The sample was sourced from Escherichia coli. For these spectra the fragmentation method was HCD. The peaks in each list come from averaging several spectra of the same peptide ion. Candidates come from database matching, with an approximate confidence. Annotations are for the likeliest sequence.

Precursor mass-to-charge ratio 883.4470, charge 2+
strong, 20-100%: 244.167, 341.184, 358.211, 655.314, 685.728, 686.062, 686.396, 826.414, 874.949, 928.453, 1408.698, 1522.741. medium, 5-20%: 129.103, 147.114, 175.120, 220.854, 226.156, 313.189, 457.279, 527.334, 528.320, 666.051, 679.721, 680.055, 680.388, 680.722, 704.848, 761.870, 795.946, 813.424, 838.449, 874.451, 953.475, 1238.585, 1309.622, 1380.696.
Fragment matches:
ion	m/z
y1	147.114
y2	244.167
y3	358.211
y4	457.279
y5	528.320
y7	838.449
y8	953.475
b4	527.334
b7	813.424
b8	928.453
b10	1238.585
b11	1309.622
b11 2+	655.314
b12	1408.698
b12 2+	704.848
b13	1522.741
b13 2+	761.870
y1-H2O	129.103
y2-H2O	226.156
y3-NH3	341.184
b6-H2O	680.388
a12	1380.696
precursor-H2O 2+	874.451
Proposed sequence: KRLENGDDYFAVNPK
How sure: 99%
Mods: none
Molecular formula: C78H120N22O25
Bonds covered: 8 of 14
Taxon: Escherichia coli
Order not fixed by the main ion series: K1-E4, N5-D7, Y9-F10